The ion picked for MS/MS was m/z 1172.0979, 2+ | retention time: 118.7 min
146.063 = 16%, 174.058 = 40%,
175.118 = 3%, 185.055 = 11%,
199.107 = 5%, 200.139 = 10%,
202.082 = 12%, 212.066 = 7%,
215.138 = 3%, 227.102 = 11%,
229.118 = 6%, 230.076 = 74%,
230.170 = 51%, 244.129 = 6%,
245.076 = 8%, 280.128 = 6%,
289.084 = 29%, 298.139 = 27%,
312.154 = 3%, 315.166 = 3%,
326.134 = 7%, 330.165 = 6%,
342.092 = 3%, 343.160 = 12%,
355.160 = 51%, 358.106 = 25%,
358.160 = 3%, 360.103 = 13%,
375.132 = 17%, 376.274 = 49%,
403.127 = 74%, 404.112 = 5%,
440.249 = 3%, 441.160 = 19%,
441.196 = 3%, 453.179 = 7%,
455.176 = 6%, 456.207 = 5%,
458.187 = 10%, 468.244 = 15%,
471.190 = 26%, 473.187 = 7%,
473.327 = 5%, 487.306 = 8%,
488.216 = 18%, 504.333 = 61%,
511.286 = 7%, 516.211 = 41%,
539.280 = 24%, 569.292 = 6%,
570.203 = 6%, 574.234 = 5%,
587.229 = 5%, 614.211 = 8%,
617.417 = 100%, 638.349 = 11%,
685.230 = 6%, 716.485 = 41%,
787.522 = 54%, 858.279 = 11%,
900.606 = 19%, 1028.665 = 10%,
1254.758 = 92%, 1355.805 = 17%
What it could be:
1) (ac)-MDNIDEDLTPEQIAVLQK(tmt) - secure
Chemical formula: C98[13C]4H168N23[15N]O36S | Monoisotopic mass: 2342.1878 Da | Precursor error: -2.8 ppm | Share of listed intensity explained: 83% | Backbone bonds with an ion: 13 of 17 | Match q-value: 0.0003 | Protein match: Troponin C, isoform 2 (TpnC47D, P47948) | Residues: 1-18 | Taxon: Drosophila melanogaster | Order not fixed by the main ion series: D5-L8, P10-E11
Fragment ions: 146.06 [a1], 174.06 [b1], 199.11 [TP internal], 202.08 [DN-28 internal], 215.14 [LT internal], 227.10 [PE internal], 229.12 [ID internal], 230.08 [DN internal], 230.17 [tag ion], 245.08 [DE internal], 289.08 [b2], 312.15 [DLT-18 internal], 330.17 [DLT internal], 342.09 [DED-18 internal], 343.16 [DNI internal], 355.16 [PEQ internal], 358.16 [IDE internal], 360.10 [DED internal], 375.13 [a3], 376.27 [y1], 403.13 [b3], 456.21 [TPEQ internal], 458.19 [DNID internal], 468.24 [PEQI internal], 473.19 [IDED internal], 487.31 [y2-17], 488.22 [a4], 504.33 [y2], 516.21 [b4], 539.28 [PEQIA internal], 614.21 [b5-17], 617.42 [y3], 638.35 [PEQIAV internal], 716.49 [y4], 787.52 [y5], 858.28 [b7-17], 900.61 [y6], 1028.67 [y7], 1254.76 [y9], 1355.81 [y10]

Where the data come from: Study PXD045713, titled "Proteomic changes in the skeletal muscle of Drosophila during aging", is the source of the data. The sample is from Drosophila melanogaster. The sample: run type: fraction series; strain: w1118; material: thorax (skeletal muscle), male; mixed conditions: age 1 week and 8 weeks; fraction: 1. The protease here was trypsin. MS/MS on Orbitrap Fusion, fragmentation by HCD.